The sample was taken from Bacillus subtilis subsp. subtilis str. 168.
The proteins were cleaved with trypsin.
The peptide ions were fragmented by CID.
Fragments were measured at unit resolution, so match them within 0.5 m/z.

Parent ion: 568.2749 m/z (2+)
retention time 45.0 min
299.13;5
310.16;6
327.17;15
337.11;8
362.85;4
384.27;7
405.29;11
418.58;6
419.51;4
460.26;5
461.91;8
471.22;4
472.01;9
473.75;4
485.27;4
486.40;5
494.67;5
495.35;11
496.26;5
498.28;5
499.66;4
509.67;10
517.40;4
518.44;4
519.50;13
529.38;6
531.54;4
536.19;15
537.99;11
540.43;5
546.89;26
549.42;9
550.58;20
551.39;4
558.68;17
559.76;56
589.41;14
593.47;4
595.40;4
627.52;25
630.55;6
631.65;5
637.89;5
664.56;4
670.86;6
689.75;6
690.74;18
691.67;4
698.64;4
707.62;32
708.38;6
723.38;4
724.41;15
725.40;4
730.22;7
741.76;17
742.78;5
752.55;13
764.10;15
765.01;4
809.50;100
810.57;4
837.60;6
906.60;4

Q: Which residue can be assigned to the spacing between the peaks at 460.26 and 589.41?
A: The residue mass of glutamate (E) is 129.04, which matches the gap of 129.15.

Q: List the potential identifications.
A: {"(+26)-NWGYELAEK": "85%"}

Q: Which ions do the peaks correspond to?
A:
299.13	a(2)
310.16	b(2)-NH3
327.17	b(2)
384.27	b(3)
405.29	y(7)^2+
460.26	y(4)
529.38	b(4)-H2O
559.76	prec-H2O^2+
589.41	y(5)
752.55	y(6)
809.50	y(7)
810.57	y(7) iso1

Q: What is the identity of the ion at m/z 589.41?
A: The peak at m/z 589.41 comes from y(5), that is, the last 5 residues (ELAEK), charge 1+.

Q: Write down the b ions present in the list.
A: b2 and b3.